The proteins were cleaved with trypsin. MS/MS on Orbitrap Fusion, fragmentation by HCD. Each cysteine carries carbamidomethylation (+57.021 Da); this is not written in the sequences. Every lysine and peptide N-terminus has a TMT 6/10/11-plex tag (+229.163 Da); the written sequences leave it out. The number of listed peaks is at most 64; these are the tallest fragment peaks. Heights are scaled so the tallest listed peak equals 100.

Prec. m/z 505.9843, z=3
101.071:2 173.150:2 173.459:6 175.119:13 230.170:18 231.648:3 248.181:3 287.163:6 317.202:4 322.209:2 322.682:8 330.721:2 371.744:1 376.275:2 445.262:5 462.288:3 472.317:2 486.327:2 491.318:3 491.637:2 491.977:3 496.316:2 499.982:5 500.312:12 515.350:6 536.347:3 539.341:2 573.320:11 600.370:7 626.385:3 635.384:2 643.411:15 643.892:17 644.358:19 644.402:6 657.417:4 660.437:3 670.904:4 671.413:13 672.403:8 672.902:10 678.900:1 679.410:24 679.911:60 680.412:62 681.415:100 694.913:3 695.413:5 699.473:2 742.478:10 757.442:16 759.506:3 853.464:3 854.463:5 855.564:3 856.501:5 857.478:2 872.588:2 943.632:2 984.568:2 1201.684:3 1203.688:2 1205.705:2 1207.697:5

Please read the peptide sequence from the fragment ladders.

The precursor appears at m/z 505.9843 with charge 3+; its neutral mass is 1514.931 Da.

y ladder (C-terminus first), start = water + proton (19.018):
y1 175.119: +156.101 = R
y3 660.437: +485.318 = a gap, perhaps K(+229.16) + Q
y4 759.506: +99.069 = V
y5 872.588: +113.082 = L/I
y6 943.632: +71.044 = A
Remaining mass between the last y ion and MH+: 572.31 = unidentified residues

b ions in order from the N-terminus, measured from a proton (1.007):
b1 317.202: +316.195 = S with the terminal +229.16
b2 445.262: +128.060 = Q
b3 573.320: +128.058 = Q
b4 644.358: +71.038 = A
b5 757.442: +113.084 = L/I
b7 984.568: +227.126 = a gap, perhaps A + R, or L/I + N, or Q + V
Last b ion to whole peptide (MH+, less water): 513.36 = a gap, perhaps K(+229.16) + R

b 984.568 plus y 660.437 differs from the neutral mass plus two protons by 128.06 = Q
b 984.568 plus y 175.119 differs from the neutral mass plus two protons by 357.26 = K(+229.16)

Matched to SQQALVQKR, 1514.930 Da calc. The masses do not tell L from I, so that choice is not read from the ladders.

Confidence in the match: almost certain
Ion assignments: 644.358 -> b4 | 230.170 -> intact tag | 757.442 -> b5 | 643.411 -> y3-NH3 | 175.119 -> y1 | 671.413 -> b8 2+ | 500.312 -> parent-NH3 3+ | 573.320 -> b3 | 742.478 -> y4-NH3 | 600.370 -> y8 2+ | 515.350 -> y2-NH3 | 499.982 -> parent-H2O 3+ | 445.262 -> b2 | 317.202 -> b1 | 759.506 -> y4 | 536.347 -> y7 2+ | 660.437 -> y3 | 855.564 -> y5-NH3 | 984.568 -> b7 | 943.632 -> y6 | 472.317 -> y6 2+ | 101.071 -> Imm-Q | 872.588 -> y5 | 322.209 -> y3-NH3 2+ | 330.721 -> y3 2+ | 371.744 -> y4-NH3 2+